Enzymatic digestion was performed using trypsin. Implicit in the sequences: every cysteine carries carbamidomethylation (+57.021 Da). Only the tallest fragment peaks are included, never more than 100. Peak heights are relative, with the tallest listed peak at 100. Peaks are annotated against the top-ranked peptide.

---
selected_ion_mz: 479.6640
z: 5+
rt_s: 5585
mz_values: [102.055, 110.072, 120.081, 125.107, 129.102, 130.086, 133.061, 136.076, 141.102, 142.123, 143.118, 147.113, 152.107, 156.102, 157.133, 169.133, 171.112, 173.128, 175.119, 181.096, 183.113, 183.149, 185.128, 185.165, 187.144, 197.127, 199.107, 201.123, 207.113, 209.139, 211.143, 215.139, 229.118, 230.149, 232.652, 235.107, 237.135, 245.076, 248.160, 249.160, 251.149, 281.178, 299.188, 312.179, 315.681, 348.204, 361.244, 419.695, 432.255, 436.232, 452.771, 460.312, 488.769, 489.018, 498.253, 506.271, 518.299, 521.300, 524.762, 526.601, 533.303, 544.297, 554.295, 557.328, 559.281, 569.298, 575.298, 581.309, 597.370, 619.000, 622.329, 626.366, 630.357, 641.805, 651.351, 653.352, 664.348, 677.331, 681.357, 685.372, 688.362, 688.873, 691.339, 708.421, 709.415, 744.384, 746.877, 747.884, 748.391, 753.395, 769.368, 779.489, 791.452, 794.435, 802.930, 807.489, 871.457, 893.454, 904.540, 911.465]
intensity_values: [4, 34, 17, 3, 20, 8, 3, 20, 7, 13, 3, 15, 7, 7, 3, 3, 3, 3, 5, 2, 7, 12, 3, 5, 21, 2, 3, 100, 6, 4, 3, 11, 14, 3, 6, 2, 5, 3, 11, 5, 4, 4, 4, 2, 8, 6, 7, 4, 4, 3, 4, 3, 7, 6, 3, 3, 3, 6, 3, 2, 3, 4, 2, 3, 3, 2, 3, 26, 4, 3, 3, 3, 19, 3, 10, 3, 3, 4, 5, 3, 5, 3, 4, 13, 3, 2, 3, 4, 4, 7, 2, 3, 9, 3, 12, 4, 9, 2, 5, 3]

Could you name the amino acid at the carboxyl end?
Lysine (K)

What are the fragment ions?
102.055 -> imm E | 110.072 -> imm H | 129.102 -> y1-H2O | 130.086 -> y1-NH3 | 136.076 -> imm Y | 143.118 -> internal LG-CO | 147.113 -> y1 | 171.112 -> internal LG | 181.096 -> internal TP-H2O | 183.149 -> internal PI-CO | 187.144 -> internal LT-CO | 197.127 -> internal LT-H2O | 199.107 -> internal TP | 201.123 -> a2 | 209.139 -> internal HV-CO | 211.143 -> internal PI | 215.139 -> internal LT | 229.118 -> b2 | 230.149 -> y2-H2O | 237.135 -> internal HV | 248.160 -> y2 | 251.149 -> internal IH | 299.188 -> y5++ | 348.204 -> internal PIH | 361.244 -> y3 | 452.771 -> y8++ | 460.312 -> y4 | 521.300 -> y9++ | 554.295 -> b15+++ | 581.309 -> y15+++ | 597.370 -> y5 | 619.000 -> y16+++ | 651.351 -> y17+++ | 653.352 -> y11++ | 688.873 -> y12++ | 744.384 -> y13-H2O++ | 753.395 -> y13++ | 791.452 -> y7 | 802.930 -> y14++ | 871.457 -> y15++ | 904.540 -> y8

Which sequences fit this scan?
DILTPIHVEATYHLGHHVITK
Chance of being right: 99%
Could also be: nothing close

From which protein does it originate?
Integrin alpha-4 (Itga4, Q00651), residues 577 to 597.

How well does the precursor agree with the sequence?
Since the calculated m/z is 479.6644, the error works out to -0.8 ppm.

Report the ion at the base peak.
That peak, m/z 201.123, is a2: the first 2 residues (DI), charge 1+, minus CO.

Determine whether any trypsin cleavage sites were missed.
No, none.